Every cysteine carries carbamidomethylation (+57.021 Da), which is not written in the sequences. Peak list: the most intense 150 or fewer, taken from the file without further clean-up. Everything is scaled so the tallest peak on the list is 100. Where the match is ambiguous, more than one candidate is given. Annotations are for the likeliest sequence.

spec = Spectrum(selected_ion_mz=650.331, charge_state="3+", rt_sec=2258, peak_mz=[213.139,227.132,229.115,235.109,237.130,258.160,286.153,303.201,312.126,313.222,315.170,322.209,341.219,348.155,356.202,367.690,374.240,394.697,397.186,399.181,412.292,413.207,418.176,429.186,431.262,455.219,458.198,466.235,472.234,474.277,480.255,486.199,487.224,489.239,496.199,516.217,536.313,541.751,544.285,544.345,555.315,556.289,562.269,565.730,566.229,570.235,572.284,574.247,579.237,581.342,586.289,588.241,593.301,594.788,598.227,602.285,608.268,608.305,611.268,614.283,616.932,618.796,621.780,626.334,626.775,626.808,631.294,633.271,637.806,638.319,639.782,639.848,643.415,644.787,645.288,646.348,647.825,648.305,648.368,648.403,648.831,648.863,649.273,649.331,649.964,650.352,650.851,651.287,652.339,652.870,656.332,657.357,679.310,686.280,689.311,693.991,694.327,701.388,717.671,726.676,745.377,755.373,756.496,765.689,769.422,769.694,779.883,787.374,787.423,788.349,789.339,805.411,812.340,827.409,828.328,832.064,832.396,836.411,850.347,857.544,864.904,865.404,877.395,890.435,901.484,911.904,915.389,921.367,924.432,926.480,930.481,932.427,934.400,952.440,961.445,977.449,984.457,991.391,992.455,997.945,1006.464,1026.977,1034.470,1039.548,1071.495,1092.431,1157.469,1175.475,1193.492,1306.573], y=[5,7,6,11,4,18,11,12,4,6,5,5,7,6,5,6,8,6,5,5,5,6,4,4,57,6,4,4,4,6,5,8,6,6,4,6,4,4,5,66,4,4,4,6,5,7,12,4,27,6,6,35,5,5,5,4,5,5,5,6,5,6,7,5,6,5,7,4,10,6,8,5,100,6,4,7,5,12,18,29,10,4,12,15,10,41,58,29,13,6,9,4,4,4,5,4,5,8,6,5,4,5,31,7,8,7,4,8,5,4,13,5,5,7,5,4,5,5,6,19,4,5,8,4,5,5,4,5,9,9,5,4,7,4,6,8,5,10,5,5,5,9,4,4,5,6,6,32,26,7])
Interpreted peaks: 235.109 b2 | 303.201 y3 | 322.209 y7 2+ | 341.219 int(VLGA) | 374.240 y4 | 431.262 y5 | 496.199 b9 2+ | 544.285 a5 | 544.345 y6 | 572.284 b5 | 588.241 b11-H2O 2+ | 643.415 y7 | 644.787 b12-H2O 2+ | 645.288 b12-H2O 2+ 13C | 652.339 y13-NH3 2+ | 756.496 y8 | 789.339 b7 | 857.544 y9 | 991.391 b9 | 1092.431 b10 | 1175.475 b11-H2O | 1193.492 b11 | 1306.573 b12
Shortlist:
* YATVHGCSDTTIVLGAVGK: very strong, 99%
Modifications: only the fixed ones | Formula: C84H137N23O28S | Calculated mass: 1947.9724 Da | Explained intensity: 35% | Order taken from the database: Y1-A2, T3-H5, G6-C7, S8-D9, V17-K19

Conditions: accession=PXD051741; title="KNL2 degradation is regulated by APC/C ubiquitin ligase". Sample origin: Arabidopsis thaliana. Conditions of this sample: extract: IgG bead affinity purification, in-gel tryptic digest. The proteins had been digested by trypsin. MS/MS acquired on maXis.